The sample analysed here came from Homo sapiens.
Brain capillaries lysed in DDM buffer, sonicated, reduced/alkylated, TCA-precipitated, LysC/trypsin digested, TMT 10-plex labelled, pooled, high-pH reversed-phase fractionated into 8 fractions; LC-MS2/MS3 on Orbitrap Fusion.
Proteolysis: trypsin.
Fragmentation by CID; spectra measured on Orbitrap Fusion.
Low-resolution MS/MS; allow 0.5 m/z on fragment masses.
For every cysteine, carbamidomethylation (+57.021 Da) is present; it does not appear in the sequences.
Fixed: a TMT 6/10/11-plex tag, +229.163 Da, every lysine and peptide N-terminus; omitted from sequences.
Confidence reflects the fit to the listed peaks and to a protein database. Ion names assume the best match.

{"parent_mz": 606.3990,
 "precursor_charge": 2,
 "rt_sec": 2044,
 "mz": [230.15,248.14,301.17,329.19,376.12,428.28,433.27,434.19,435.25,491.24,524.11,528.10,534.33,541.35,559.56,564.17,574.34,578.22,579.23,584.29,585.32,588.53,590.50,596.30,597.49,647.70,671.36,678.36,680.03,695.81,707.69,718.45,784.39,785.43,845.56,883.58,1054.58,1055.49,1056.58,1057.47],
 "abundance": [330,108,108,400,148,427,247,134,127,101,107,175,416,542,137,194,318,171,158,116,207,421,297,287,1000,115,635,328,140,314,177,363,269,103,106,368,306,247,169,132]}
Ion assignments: 301.17 a1 | 329.19 b1 | 376.12 y1 | 428.28 b2 | 433.27 y2 | 534.33 y3 | 541.35 b3 | 597.49 precursor-H2O++ | 671.36 y4 | 678.36 b4 | 784.39 y5 | 785.43 y5 isotope | 883.58 y6
Candidates, best first: {"VVLHTGK": 0.99}
Modified residues: only the fixed ones | Elemental formula: C50[13C]8H100N12[15N]2O13 | Matched intensity: 48% | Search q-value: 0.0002 | Neutral mass: 1210.783 Da | Residues whose order the peaks leave open: none